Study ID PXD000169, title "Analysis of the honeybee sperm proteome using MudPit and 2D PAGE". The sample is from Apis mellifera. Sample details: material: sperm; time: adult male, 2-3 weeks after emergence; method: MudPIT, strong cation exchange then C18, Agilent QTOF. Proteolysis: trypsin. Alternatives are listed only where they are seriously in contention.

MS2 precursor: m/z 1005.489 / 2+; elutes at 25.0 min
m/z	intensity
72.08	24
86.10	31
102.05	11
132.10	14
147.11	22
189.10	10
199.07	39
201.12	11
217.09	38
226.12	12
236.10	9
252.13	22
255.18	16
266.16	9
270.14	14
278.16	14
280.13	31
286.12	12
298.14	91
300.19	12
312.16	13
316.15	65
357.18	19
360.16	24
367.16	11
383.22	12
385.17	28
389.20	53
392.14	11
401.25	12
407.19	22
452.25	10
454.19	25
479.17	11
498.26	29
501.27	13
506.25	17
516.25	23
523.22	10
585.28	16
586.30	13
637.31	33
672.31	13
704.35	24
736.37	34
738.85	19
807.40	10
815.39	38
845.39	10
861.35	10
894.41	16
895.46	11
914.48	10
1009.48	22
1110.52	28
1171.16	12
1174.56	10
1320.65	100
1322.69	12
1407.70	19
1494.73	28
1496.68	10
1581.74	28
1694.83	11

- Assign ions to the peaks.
  147.11 [y1 +K]; 278.16 [y2 +M]; 407.19 [y3 +E]; 506.25 [y4 +V]; 637.31 [y5 +M]; 736.37 [y6 +V]; 807.40 [y7 +A]; 894.41 [y8 +S]; 1009.48 [y9 +D]; 1110.52 [y10 +T]; 1320.65 [y12 +PL]; 1407.70 [y13 +S]; 704.35 [y13^2+]; 1494.73 [y14 +S]; 1581.74 [y15 +S]; 1694.83 [y16 +L]; 316.15 [b3 +ESV]; 516.25 [b5 +LS]; 389.20 [y3-H2O]; 738.85 [y14-H2O^2+]; 199.07 [b2-H2O]; 298.14 [b3-H2O]; 498.26 [b5-H2O]; 585.28 [b6-H2O]; 672.31 [b7-H2O]; 201.12 [LS internal]; 300.19 [SVL internal]; 360.16 [MVE internal]; 72.08 [imm V]; 86.10 [imm L/I]

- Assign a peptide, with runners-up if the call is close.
  ESVLSSSPLTDSAVMVEMK
Conf.: 0.99

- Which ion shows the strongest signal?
  m/z 1320.65, ion y12, the last 12 residues (PLTDSAVMVEMK), charge 1+.

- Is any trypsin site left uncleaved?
  No site was missed.